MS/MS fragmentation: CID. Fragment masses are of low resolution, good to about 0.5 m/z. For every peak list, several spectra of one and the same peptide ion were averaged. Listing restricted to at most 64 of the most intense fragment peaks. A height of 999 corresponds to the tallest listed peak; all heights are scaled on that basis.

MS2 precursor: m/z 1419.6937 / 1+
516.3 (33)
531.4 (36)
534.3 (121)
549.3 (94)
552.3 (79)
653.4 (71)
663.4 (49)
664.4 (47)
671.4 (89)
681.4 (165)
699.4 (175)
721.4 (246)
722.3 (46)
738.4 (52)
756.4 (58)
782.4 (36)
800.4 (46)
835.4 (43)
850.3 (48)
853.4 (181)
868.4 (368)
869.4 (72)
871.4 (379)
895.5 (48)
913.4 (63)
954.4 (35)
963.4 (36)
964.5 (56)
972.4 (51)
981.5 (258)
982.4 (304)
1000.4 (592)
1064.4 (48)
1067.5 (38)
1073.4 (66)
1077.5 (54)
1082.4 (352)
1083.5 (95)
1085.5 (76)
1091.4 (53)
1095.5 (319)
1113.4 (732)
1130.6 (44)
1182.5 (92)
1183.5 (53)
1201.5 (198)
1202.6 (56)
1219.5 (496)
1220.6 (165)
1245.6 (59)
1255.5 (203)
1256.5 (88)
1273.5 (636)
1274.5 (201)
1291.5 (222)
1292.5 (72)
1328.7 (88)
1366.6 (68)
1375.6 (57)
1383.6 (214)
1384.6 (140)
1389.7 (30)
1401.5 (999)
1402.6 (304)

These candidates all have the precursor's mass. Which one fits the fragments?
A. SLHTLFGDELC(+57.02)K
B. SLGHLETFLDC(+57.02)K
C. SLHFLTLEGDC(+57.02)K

Option: A; peptide: SLHTLFGDELC(+57.02)K.

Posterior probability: 99%
Peak annotations:
y_4 549.3
y_6 721.4
y_7 868.4
y_8 981.5
y_9 1082.4
y_10 1219.5
b_6 699.4
b_8 871.4
b_9 1000.4
b_10 1113.4
b_11 1273.5
y_10-H2O 1201.5
b_6-H2O 681.4
b_8-H2O 853.4
b_9-H2O 982.4
b_10-H2O 1095.5
b_11-H2O 1255.5
a_6 671.4
precursor-H2O 1401.5
y_6 13C 722.3
y_7 13C 869.4
y_9 13C 1083.5
y_10-H2O 13C 1202.6
y_10 13C 1220.6
b_11-H2O 13C 1256.5
b_11 13C 1274.5